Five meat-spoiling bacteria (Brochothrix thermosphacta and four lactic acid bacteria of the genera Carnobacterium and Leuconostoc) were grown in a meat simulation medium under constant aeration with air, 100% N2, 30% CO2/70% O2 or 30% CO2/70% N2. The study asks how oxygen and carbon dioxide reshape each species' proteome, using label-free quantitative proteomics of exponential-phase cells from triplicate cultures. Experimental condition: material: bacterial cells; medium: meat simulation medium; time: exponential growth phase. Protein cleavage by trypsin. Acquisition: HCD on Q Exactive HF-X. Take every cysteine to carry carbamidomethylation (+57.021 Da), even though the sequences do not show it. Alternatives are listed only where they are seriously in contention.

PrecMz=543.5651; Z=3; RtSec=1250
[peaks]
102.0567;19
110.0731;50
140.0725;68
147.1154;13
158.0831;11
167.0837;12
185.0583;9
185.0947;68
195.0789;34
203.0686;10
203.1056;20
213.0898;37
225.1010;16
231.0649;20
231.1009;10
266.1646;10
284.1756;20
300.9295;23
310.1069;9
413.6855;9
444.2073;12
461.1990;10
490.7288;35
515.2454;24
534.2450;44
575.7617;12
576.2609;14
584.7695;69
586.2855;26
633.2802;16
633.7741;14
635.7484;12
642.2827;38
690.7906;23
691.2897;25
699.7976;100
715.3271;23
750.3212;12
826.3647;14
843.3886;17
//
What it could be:
* ETDDTSHQEAACHK	99%
Modifications: only the fixed ones
Monoisotopic mass: 1627.6533 Da
Mass error: +12.4 ppm
Intensity explained: 75%
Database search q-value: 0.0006
Source protein: Alpha-1-antiproteinase (SERPINA1, P34955)
Protein's organism: Bos taurus
Termini: one end was not made by the enzyme
Residues whose order the peaks leave open: none
Fragment ions: 147.12 -> y(1), 284.18 -> y(2), 444.21 -> y(3), 515.25 -> y(4), 586.29 -> y(5), 715.33 -> y(6), 843.39 -> y(7), 490.73 -> y(8) 2+, 534.25 -> y(9) 2+, 584.77 -> y(10) 2+, 642.28 -> y(11) 2+, 699.80 -> y(12) 2+, 750.32 -> y(13) 2+, 231.10 -> b(2), 266.16 -> y(2)-H2O, 826.36 -> y(7)-NH3, 413.69 -> y(7)-NH3 2+, 575.76 -> y(10)-H2O 2+, 576.26 -> y(10)-NH3 2+, 633.28 -> y(11)-H2O 2+, 633.77 -> y(11)-NH3 2+, 690.79 -> y(12)-H2O 2+, 691.29 -> y(12)-NH3 2+, 213.09 -> b(2)-H2O, 102.06 -> a(1), 203.11 -> a(2), 203.07 -> int(DD-CO), 225.10 -> int(SH), 231.06 -> int(DD), 110.07 -> H immonium